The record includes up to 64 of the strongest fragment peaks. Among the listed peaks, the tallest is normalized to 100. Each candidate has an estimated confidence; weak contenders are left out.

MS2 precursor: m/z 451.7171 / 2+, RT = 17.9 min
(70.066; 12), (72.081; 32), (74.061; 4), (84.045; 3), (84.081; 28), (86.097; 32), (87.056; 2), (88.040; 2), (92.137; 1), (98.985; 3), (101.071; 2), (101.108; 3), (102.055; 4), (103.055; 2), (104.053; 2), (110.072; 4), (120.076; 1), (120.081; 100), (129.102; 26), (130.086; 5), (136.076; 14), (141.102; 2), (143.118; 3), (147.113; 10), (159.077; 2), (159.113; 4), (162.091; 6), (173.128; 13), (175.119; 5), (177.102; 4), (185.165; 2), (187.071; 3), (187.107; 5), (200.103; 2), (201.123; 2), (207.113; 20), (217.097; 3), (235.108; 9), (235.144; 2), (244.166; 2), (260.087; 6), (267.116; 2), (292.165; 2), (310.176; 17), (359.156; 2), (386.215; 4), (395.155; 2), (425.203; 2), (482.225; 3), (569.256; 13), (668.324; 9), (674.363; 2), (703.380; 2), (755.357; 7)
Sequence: KYADDYK [90%]
Modified residues: none | Theoretical neutral mass: 901.4181 Da | Matched intensity: 24% | Cleavages seen: 4 of 6 | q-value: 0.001 | Protein match: Ski2-like helicase (RILFYP67_03086, A0A6N3H2S6) | Protein positions: 108-114 | Protein's organism: Roseburia intestinalis
Peak labels: 147.113 y1, 310.176 y2, 425.203 y3, 292.165 b2, 129.102 y1-H2O, 130.086 y1-NH3, 101.108 a1, 84.081 imm K-NH3, 88.040 imm D, 136.076 imm Y

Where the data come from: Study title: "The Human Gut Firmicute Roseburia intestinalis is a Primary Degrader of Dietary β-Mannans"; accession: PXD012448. Sample organism: Roseburia intestinalis L1-82. Sample conditions: strain: L1-82; genome: PRJNA30005; medium: YCFA with 0.5% glucose; time: mid-exponential phase. Protein digestion was performed with trypsin. Run on Q Exactive, fragmented with HCD.